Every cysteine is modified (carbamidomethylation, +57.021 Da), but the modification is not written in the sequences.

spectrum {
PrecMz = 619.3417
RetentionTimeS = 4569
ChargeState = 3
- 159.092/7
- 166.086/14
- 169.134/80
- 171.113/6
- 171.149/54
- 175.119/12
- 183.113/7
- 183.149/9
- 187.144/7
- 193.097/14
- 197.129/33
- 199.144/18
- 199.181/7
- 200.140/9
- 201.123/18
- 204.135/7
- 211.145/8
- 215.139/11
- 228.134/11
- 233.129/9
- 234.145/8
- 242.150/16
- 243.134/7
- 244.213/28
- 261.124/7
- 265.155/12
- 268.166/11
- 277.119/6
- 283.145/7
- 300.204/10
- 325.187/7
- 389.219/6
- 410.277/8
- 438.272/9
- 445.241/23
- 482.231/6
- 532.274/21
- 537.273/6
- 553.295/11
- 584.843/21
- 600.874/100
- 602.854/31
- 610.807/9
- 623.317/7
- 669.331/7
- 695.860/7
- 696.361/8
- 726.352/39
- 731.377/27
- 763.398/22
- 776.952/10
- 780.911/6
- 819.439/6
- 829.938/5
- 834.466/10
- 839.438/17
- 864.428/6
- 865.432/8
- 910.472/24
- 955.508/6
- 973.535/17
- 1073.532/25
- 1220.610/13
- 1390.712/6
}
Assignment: VVPVAGLFYAIGHSPNSK, 99%
Modified residues: none; Monoisotopic mass: 1854.9992 Da; Intensity explained: 41%; Cleavages seen: 13 of 17; Observed mass: 1855.003 Da; Order not fixed by the main ion series: G6-L7, P15-N16, S17-K18
Fragment assignments: y2 = 234.145, y4 = 445.241, y5 = 532.274, y6 = 669.331, y7 = 726.352, y8 = 839.438, y9 = 910.472, y10 = 1073.532, y10(2+) = 537.273, y11 = 1220.610, y11(2+) = 610.807, y13 = 1390.712, y13(2+) = 695.860, y14(2+) = 731.377, y15(2+) = 780.911, y16(3+) = 553.295, b2 = 199.144, y3-17(2+) = 166.086, a2 = 171.149, int(VAG) = 228.134, int(AGL) = 242.150, int(PVA) = 268.166, int(PVAG) = 325.187, int(AGLF) = 389.219, int(PVAGL) = 438.272, y13(2+) iso1 = 696.361

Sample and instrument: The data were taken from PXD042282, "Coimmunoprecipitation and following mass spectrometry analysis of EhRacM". Taxon: Entamoeba histolytica HM-1:IMSS. Sample details: strain: HM-1:IMSS; material: trophozoites; genotype: HA-EhRacM overexpression; treatment: DSP crosslinking; medium: BIS medium; extract: anti-HA co-immunoprecipitation eluate. The protease here was trypsin. Run on Orbitrap Fusion Lumos.